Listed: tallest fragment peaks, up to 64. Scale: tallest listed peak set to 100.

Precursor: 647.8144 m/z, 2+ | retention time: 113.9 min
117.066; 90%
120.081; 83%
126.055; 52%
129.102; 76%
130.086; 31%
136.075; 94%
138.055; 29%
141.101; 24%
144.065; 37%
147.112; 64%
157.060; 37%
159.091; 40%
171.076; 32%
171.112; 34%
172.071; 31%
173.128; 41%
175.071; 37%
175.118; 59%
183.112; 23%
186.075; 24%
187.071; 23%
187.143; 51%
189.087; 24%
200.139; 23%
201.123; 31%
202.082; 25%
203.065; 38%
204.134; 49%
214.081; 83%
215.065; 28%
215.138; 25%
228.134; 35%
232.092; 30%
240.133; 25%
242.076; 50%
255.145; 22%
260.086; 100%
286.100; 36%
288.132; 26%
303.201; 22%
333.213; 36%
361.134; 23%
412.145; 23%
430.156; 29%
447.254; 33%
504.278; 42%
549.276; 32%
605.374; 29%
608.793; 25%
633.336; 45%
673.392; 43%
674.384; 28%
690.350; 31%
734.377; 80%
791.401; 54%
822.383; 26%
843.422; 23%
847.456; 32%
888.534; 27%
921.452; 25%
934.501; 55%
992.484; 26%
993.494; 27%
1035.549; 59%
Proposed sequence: (+57.02)-SDTSLTWNSVK (55%); alternatively SD(+57.02)TSLTWNSVK (15%)
Peaks accounted for, taking the likeliest candidate: 117.066 a1; 129.102 y1-H2O; 130.086 y1-NH3; 147.112 y1; 159.091 imm(W); 232.092 a2; 242.076 b2-H2O; 260.086 b2; 333.213 y3; 361.134 b3; 430.156 b4-H2O; 447.254 y4; 633.336 y5; 734.377 y6; 847.456 y7; 934.501 y8; 1035.549 y9

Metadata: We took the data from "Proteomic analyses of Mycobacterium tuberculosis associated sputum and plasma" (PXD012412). Species in the dataset: Mycobacterium tuberculosis and Homo sapiens. Experimental condition: extract: FASP tryptic digest. The enzyme used for digestion was trypsin. Mass spectrometer Q Exactive, fragmentation HCD.